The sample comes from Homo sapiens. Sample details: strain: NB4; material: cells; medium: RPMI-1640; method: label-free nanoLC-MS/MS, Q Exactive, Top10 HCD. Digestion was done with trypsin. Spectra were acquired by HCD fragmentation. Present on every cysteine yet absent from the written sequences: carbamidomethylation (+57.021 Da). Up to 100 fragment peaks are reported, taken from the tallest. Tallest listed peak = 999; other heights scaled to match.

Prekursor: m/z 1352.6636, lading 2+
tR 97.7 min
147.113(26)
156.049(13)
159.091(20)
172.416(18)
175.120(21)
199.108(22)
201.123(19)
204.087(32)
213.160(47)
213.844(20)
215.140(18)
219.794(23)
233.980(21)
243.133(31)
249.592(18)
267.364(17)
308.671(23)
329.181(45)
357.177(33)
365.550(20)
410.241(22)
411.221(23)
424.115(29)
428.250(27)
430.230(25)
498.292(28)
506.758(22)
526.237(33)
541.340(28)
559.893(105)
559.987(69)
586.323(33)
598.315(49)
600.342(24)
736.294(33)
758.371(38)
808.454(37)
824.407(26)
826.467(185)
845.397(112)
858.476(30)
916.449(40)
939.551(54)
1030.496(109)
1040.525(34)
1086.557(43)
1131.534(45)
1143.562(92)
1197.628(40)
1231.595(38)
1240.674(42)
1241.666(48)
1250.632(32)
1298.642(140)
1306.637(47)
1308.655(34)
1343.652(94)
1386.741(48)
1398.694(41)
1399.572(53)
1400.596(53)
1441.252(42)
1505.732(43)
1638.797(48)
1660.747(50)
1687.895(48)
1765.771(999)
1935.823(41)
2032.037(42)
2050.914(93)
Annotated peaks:
  147.113 y1 +K
  758.371 y6
  845.397 y7 +S
  916.449 y8 +A
  1030.496 y9 +N
  1143.562 y10 +I
  1306.637 y11 +Y
  1765.771 y15
  2050.914 y18 +DGI
  213.160 b2 +VI
  541.340 b5 +LSQ
  826.467 b8 +LDG
  939.551 b9 +I
  1398.694 b13
  808.454 b8-18
  1343.652 precursor-18^2
  201.123 internal LS
  329.181 internal LSQ
  357.177 internal QLD
  736.294 internal PCSDYI
Sequences that fit:
- VILSQLDGIPCSDYINASYIDGYK	secure
Formula: C121H186N28O40S
Theoretical neutral mass: 2703.3102 Da
Error: +0.9 ppm
Bond coverage: 12 of 23
From protein: Receptor-type tyrosine-protein phosphatase epsilon (PTPRE, P23469)
Location: 176-199
Neutral mass: 2703.313 Da
Residues the ladder does not order: V1-I2, L3-Q5, D7-G8, P10-D13, Y19-Y23